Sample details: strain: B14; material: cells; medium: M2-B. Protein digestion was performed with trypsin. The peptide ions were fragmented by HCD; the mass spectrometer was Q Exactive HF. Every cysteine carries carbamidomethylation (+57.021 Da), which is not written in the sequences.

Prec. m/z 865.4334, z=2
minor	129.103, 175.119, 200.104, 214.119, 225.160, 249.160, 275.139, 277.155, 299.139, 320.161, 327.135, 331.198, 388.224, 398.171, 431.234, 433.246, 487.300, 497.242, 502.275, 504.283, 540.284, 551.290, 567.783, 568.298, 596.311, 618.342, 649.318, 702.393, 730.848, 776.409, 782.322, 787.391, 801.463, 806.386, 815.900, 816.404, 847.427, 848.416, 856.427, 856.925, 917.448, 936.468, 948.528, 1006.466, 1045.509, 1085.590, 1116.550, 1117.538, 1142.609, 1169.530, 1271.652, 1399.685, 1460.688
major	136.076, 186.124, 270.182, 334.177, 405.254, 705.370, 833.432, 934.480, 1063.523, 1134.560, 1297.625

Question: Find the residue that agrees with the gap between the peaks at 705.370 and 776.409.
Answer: The residue matching the gap of 71.039 is alanine (A), residue mass 71.037.

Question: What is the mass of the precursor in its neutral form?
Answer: Using (m/z − 1.00728) × 2, the mass is 1728.852 Da.

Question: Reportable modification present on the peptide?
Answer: Nope.

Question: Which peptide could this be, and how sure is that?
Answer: VGLYYAETGASMRPSK 99%

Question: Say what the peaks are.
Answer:
331.198: y3
487.300: y4
618.342: y5
705.370: y6
776.409: y7
833.432: y8
934.480: y9
1063.523: y10
1134.560: y11
567.783: y11++
1297.625: y12
649.318: y12++
1460.688: y13
730.848: y13++
787.391: y14++
815.900: y15++
270.182: b3
433.246: b4
596.311: b5
816.404: y8-NH3
917.448: y9-NH3
1045.509: y10-H2O
1116.550: y11-H2O
1117.538: y11-NH3
129.103: a2
405.254: a4
856.427: precursor-H2O++
856.925: precursor-NH3++
249.160: internal LY-CO
277.155: internal LY
299.139: internal YY-CO
327.135: internal YY
334.177: internal GLY
398.171: internal YYA
497.242: internal GLYY
136.076: Imm-Y

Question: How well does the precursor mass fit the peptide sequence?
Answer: Against the calculated m/z of 865.4325, the error is +1.0 ppm.

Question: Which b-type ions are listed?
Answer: b3, b4 and b5.

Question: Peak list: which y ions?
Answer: y3, y4, y5, y6, y7, y8, y9, y10, y11, y12, y13, y14 and y15.